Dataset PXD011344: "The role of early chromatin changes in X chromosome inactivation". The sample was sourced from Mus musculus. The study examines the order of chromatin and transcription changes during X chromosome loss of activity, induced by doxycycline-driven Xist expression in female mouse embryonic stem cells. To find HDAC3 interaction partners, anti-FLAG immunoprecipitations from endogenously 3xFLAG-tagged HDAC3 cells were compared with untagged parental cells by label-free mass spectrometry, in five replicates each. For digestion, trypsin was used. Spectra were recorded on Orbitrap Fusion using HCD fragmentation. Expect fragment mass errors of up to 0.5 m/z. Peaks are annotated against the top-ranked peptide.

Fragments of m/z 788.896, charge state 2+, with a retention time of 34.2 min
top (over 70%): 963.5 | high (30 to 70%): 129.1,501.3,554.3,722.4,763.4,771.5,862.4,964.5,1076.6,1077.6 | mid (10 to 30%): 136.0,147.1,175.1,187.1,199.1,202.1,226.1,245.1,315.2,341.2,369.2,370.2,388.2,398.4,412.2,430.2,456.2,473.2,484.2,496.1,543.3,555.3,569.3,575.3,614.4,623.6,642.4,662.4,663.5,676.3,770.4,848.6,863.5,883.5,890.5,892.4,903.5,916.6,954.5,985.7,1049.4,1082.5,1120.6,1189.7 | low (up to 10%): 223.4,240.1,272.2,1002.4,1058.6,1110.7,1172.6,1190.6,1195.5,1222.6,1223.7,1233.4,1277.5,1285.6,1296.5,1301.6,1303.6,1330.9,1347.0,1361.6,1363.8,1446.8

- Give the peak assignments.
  {"129.1": "y1-H2O+", "147.1": "y1+", "187.1": "b2+", "245.1": "y2-NH3+", "370.2": "b4-H2O+", "388.2": "b4+", "473.2": "a5+", "484.2": "b5-NH3+", "501.3": "b5+", "575.3": "y5+", "614.4": "b6+", "662.4": "y6+", "663.5": "y6+ isotope", "763.4": "y7+", "862.4": "y8+", "863.5": "y8+ isotope", "963.5": "y9+", "964.5": "y9+ isotope", "1002.4": "b10+", "1058.6": "y10-H2O+", "1076.6": "y10+", "1077.6": "y10+ isotope", "1172.6": "y11-NH3+", "1189.7": "y11+", "1190.6": "y11+ isotope", "1285.6": "y12-H2O+", "1303.6": "y12+"}

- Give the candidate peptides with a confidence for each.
  ADSNLLTVTSGQQDK
Conf.: 99%

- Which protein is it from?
  Protein AF-9 (Mllt3, A2AM29), residues 265 to 279.

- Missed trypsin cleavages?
  Zero.

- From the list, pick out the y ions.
  y1, y5, y6, y7, y8, y9, y10, y11 and y12.

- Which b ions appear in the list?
  b2, b4, b5, b6 and b10.